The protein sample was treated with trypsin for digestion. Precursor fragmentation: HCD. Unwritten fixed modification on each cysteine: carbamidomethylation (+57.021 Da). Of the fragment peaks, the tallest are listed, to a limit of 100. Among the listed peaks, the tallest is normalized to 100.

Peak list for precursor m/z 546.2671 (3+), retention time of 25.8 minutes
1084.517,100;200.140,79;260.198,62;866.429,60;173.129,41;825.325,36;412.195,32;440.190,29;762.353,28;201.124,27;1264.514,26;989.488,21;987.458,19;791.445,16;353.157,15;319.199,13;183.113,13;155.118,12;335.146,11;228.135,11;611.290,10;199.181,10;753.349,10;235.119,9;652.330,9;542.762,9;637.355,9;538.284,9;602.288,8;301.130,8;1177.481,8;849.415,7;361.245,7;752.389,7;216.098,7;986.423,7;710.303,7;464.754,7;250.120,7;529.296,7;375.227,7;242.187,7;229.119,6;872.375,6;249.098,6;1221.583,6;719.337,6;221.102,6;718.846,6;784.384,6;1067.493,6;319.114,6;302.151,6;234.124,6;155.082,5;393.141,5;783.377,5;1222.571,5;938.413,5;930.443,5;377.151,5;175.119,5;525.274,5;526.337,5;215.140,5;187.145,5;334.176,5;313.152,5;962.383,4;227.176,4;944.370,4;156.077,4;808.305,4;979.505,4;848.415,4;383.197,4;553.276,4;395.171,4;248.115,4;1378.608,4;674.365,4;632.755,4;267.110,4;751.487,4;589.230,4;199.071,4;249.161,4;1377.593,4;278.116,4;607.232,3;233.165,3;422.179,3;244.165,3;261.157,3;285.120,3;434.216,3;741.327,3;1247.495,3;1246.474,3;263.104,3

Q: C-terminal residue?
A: K, lysine.

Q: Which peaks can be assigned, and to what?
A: 260.198 y2 +IK, 375.227 y3 +D, 538.284 y4 +Y, 652.330 y5 +N, 783.377 y6 +M, 930.443 y7 +F, 987.458 y8 +G, 1084.517 y9 +P, 542.762 y9²⁺, 1221.583 y10 +H, 611.290 y10²⁺, 718.846 y12²⁺ +SQ, 762.353 y13²⁺ +S, 201.124 b2 +IS, 553.276 b5 +SQH, 1377.593 b12, 242.187 y2-H2O, 1067.493 y9-NH3, 602.288 y10-H2O²⁺, 753.349 y13-H2O²⁺, 183.113 b2-H2O, 173.129 a2, 302.151 int(PGF), 335.146 int(SQH-H2O), 353.157 int(SQH), 393.141 int(NYD), 440.190 int(SSQH), 710.303 int(PGFMNY), 1378.608 b12+i

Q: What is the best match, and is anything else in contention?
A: ISSQHPGFMNYDIK
Match confidence: near certain

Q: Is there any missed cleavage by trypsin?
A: No, none.